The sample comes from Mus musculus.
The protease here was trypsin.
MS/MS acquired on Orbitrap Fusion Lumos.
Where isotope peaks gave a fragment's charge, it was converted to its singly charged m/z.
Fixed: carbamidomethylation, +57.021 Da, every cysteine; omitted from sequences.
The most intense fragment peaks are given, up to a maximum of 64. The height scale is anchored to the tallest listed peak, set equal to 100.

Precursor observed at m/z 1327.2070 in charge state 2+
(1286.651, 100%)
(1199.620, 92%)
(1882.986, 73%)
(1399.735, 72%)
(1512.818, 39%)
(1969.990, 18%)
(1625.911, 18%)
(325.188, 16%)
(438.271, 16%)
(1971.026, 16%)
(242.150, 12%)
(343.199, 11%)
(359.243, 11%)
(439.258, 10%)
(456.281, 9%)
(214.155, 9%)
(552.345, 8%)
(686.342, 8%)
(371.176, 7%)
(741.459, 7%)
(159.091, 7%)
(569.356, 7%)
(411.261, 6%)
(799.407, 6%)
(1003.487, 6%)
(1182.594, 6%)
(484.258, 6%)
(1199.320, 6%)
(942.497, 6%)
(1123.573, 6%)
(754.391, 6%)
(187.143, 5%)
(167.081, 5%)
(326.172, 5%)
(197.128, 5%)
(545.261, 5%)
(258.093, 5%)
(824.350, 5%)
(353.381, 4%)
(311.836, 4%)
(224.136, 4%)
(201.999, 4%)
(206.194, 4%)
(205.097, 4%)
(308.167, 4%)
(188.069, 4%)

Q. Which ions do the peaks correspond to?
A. 1286.651 -> y12; 1199.620 -> y11; 1882.986 -> y17; 1399.735 -> y13; 1512.818 -> y14; 1969.990 -> y18; 1625.911 -> y15; 325.188 -> b3-H2O; 438.271 -> b4-H2O; 242.150 -> b2; 343.199 -> b3; 359.243 -> y3; 439.258 -> b4-NH3; 456.281 -> b4; 214.155 -> a2; 552.345 -> b5-NH3; 371.176 -> internal-PCL; 741.459 -> y7; 569.356 -> b5; 411.261 -> internal-IISP; 1182.594 -> y11-NH3; 484.258 -> internal-PCLI; 1123.573 -> b10-H2O; 754.391 -> b7-NH3; 326.172 -> b3-NH3; 258.093 -> internal-PC; 224.136 -> b2-H2O

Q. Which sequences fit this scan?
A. QITIIDSPCLIISPCNSPTALALR
Estimated confidence: 0.99
Also possible: none found

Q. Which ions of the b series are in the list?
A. b2, b3, b4 and b5.